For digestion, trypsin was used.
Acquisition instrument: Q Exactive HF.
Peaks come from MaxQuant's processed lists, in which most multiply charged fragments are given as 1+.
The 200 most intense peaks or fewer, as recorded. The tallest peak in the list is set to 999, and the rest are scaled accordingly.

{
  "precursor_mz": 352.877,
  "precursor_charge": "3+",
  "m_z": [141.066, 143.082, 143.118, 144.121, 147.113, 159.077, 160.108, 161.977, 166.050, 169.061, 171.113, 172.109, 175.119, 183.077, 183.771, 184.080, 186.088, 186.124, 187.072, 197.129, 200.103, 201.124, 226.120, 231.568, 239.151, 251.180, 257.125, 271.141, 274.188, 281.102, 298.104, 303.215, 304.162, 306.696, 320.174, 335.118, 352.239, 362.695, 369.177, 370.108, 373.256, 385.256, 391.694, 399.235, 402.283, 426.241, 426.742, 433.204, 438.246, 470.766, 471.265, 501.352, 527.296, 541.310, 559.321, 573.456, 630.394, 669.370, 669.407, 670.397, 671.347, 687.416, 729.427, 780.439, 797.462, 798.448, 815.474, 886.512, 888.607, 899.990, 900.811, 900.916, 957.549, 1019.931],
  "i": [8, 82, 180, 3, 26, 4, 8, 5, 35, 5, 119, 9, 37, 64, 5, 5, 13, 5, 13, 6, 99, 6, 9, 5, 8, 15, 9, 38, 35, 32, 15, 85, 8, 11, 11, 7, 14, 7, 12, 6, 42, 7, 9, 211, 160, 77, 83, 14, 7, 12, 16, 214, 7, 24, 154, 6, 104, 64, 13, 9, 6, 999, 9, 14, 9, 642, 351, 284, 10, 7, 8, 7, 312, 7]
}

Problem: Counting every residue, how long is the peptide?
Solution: Peptide length = 10 residues.

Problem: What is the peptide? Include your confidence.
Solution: VAAQGEVVRK - firm, 99%

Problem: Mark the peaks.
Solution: 143.082 AA internal; 143.118 a2; 144.121 a2 M+1; 147.113 y1; 159.077 GE-CO internal; 169.061 GE-H2O internal; 171.113 b2; 172.109 AQ-CO internal; 186.088 QG internal; 187.072 GE internal; 200.103 AQ internal; 251.180 y4 2+; 257.125 AQG internal; 271.141 AAQ internal; 303.215 y2; 306.696 y5-H2O 2+; 385.256 y3-NH3; 399.235 y7-H2O 2+; 402.283 y3; 470.766 y9-NH3 2+; 501.352 y4; 630.394 y5; 669.407 y6-H2O; 687.416 y6; 797.462 y7-H2O; 798.448 y7-NH3; 815.474 y7; 886.512 y8; 957.549 y9